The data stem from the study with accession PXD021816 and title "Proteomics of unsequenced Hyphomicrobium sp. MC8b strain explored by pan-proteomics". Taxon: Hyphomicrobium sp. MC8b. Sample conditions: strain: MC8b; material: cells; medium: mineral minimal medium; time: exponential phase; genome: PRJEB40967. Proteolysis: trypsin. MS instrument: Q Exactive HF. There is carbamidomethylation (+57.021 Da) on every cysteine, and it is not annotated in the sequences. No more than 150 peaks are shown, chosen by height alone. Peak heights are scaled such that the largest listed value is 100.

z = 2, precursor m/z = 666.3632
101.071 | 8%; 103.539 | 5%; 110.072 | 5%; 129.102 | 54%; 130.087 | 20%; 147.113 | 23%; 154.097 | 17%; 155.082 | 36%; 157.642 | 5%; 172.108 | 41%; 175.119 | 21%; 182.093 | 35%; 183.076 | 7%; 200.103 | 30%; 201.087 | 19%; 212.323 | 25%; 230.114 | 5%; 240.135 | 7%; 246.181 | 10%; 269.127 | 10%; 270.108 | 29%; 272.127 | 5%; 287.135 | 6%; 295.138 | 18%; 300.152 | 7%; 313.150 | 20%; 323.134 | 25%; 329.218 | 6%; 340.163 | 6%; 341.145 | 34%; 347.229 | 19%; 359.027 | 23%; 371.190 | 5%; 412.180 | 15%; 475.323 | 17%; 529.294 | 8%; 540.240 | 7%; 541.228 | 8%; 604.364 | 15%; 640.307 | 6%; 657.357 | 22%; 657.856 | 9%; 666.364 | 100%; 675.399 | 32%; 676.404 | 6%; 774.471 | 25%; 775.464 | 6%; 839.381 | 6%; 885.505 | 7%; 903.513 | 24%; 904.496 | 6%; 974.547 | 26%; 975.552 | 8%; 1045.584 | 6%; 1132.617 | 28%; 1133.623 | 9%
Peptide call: QASAAEVAEKTVK
Reliability: 99%
Also possible: none
Modifications: none
Formula: C56H98N16O21
Precursor mass error: +2.0 ppm
Backbone bonds with an ion: 11 of 12
Measured neutral mass: 1330.712 Da
Order taken from the database: Q1-A2
Ions assigned: 666.36 [parent++], 129.10 [y1-H2O], 172.11 [a2], 182.09 [b2-H2O], 341.15 [b4-NH3], 675.40 [y6], 200.10 [b2], 270.11 [b3-NH3], 1132.62 [y11], 974.55 [y9], 774.47 [y7], 903.51 [y8], 147.11 [y1], 657.36 [parent-H2O++], 130.09 [y1-NH3], 347.23 [y3], 201.09 [internal AE], 475.32 [y4], 412.18 [b5-NH3], 604.36 [y5], 269.13 [b3-H2O], 246.18 [y2], 657.86 [parent-H2O++ M+1], 1133.62 [y11 M+1], 975.55 [y9 M+1], 541.23 [b6-NH3], 101.07 [a1], 183.08 [b2-NH3], 885.51 [y8-H2O], 300.15 [internal AEV], 540.24 [b6-H2O], 329.22 [y3-H2O], 839.38 [b9-H2O], 340.16 [b4-H2O], 1045.58 [y10], 676.40 [y6 M+1], 287.14 [b3], 230.11 [internal ASA], 371.19 [internal AAEV]